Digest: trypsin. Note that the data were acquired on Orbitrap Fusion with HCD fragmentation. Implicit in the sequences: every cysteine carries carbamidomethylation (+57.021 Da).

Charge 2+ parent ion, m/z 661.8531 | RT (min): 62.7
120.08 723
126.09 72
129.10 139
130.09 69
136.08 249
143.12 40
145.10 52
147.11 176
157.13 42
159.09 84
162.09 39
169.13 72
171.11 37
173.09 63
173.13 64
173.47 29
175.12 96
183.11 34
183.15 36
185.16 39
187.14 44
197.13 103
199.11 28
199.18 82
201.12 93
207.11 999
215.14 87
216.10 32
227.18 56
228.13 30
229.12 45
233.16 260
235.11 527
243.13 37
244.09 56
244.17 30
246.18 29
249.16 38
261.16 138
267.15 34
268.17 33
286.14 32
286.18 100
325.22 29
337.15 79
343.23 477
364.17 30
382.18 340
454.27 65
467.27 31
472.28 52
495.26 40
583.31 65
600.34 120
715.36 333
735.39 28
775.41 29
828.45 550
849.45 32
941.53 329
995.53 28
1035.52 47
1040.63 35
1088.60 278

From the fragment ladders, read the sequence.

Precursor at m/z 661.8531 and 2+, hence neutral mass 1321.692 Da.

y-ion ladder, read starting at the C-terminus, from H2O plus a proton (19.018):
y1 147.11: +128.09 = K
y2 246.18: +99.07 = V
y3 343.23: +97.05 = P
y4 472.28: +129.05 = E
y5 600.34: +128.06 = Q
y6 715.36: +115.02 = D
y7 828.45: +113.09 = L/I
y8 941.53: +113.08 = L/I
y9 1088.60: +147.07 = F
Difference between MH+ and the last y ion: 234.10 = possibly A + Y, or F + S, or H + P (order not shown)

In the b series, reading runs from the N-terminus and begins at a proton (1.007):
b2 235.11: +234.10 = possibly A + Y, or F + S, or H + P (order not shown)
b3 382.18: +147.07 = F
b4 495.26: +113.08 = L/I

The steps fix <234.10>FLLDQEPVK, where a mass stands for residues that they leave open. Read L as L or I.

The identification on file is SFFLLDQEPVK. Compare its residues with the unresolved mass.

SF accounts for the 234.10 gap (calc. 234.100).
Total: 1321.692 Da calculated, 1321.692 Da from the precursor.

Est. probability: 0.99
Interpreted peaks: a2 at 207.11, imm F at 120.08, y7 at 828.45, b2 at 235.11, y3 at 343.23, b3 at 382.18, y6 at 715.36, y8 at 941.53, y9 at 1088.60, FL-CO internal at 233.16, y1 at 147.11, y1-H2O at 129.10, FL internal at 261.16, y5 at 600.34, PV internal at 197.13, LD-CO internal at 201.12, LL-CO internal at 199.18, PV-CO internal at 169.13, y1-NH3 at 130.09, y4-H2O at 454.27, y5-NH3 at 583.31, DQ internal at 244.09, LL internal at 227.18, y4 at 472.28, LD internal at 229.12, b4 at 495.26, DQ-CO internal at 216.10, a4 at 467.27, b3-H2O at 364.17, y3-H2O at 325.22, y2 at 246.18